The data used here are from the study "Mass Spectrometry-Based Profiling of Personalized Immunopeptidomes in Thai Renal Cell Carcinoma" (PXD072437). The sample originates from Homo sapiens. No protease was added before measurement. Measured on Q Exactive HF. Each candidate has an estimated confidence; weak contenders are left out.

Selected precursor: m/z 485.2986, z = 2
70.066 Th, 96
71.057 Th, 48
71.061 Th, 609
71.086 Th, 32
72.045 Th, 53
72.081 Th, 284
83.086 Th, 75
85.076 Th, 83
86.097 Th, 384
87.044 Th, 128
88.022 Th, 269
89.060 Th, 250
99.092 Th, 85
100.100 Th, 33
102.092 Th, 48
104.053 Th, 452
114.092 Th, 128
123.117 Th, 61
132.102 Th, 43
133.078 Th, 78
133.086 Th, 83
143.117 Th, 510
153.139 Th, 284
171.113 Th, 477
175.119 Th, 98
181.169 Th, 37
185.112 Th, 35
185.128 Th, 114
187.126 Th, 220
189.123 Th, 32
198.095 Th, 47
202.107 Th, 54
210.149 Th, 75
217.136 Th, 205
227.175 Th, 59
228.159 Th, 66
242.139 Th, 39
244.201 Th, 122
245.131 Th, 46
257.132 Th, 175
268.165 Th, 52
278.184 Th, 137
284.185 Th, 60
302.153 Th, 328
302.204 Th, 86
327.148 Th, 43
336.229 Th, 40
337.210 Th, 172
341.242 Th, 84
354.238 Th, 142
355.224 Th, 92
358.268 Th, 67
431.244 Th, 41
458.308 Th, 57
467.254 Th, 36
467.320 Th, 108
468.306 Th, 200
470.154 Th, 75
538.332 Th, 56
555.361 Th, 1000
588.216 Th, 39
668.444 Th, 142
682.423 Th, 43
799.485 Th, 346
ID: AVMIPGLLR [99%]
Molecular formula: C44H80N12O10S | Monoisotopic mass: 968.5841 Da | Error: -1.5 ppm | Intensity explained: 50% | Cleavages seen: 5 of 8 | Observed mass: 968.583 Da
Fragment assignments: 70.066 Imm-P | 72.081 Imm-V | 86.097 Imm-L/I | 104.053 Imm-M | 143.117 a2 | 171.113 b2 | 175.119 y1 | 217.136 internal-MI-CO | 227.175 internal-LL | 245.131 internal-MI | 268.165 internal-IPG | 278.184 y5++ | 302.153 b3 | 458.308 y4 | 538.332 y5-NH3 | 555.361 y5 | 668.444 y6 | 799.485 y7